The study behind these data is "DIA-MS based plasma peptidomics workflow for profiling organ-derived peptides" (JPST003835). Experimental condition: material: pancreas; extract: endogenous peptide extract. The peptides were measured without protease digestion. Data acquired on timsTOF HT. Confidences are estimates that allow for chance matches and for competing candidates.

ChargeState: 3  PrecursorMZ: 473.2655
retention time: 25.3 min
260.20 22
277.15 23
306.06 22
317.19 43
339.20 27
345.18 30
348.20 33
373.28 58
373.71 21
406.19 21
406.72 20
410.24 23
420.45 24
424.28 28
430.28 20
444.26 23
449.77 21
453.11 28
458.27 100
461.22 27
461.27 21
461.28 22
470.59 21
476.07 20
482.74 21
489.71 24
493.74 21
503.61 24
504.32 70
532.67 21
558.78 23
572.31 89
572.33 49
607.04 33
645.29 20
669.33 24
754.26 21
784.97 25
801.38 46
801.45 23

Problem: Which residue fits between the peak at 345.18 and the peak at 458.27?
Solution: Subtraction gives 113.09, which matches the residue mass of leucine or isoleucine (L/I) (113.08).

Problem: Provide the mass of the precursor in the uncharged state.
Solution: 1416.775 Da, i.e. (m/z − 1.00728) × 3.

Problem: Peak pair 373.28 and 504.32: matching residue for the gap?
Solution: The two peaks differ by 131.04; this matches methionine (M), residue mass 131.04.

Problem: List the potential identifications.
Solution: SRTLNNDIMLIK (0.99)

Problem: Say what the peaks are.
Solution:
- 317.19: a3
- 345.18: b3
- 373.28: y3
- 458.27: b4
- 504.32: y4
- 572.31: b5
- 669.33: b6-NH3
- 801.38: b7

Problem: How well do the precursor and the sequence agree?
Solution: Using the theoretical m/z of 473.2659, one obtains an error of -0.9 ppm.

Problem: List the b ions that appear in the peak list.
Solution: b3, b4, b5 and b7.